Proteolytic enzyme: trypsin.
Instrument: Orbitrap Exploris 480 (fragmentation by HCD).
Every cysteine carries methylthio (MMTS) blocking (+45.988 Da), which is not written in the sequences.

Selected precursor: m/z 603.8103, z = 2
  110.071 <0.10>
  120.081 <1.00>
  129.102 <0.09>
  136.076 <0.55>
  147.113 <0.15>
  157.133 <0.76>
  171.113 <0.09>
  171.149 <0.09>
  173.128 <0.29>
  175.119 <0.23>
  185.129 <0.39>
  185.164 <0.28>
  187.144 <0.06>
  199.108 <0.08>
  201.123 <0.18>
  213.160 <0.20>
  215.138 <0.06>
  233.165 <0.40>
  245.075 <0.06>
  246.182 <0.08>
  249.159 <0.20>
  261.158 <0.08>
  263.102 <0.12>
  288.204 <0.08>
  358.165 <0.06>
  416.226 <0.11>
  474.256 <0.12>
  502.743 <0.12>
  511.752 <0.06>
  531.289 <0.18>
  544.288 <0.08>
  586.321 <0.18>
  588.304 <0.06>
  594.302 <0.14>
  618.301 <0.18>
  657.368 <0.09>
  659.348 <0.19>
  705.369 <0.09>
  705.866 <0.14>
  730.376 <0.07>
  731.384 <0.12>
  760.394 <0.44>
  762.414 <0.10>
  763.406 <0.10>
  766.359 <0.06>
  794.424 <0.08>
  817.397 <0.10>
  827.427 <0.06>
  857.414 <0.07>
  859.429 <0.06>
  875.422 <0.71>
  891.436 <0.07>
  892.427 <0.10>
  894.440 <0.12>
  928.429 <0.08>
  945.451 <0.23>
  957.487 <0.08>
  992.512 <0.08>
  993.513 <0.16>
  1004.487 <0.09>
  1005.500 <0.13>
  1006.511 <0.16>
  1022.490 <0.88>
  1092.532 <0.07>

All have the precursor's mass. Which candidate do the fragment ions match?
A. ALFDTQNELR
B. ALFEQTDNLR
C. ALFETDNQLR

A, peptide ALFDTQNELR.

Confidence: 0.99
Annotation:
- 175.119: y1
- 288.204: y2
- 531.289: y4
- 659.348: y5
- 760.394: y6
- 875.422: y7
- 1022.490: y8
- 511.752: y8++
- 185.129: b2
- 857.414: y7-H2O
- 1004.487: y8-H2O
- 502.743: y8-H2O++
- 157.133: a2
- 233.165: internal LF-CO
- 261.158: internal LF
- 263.102: internal FD
- 120.081: immonium F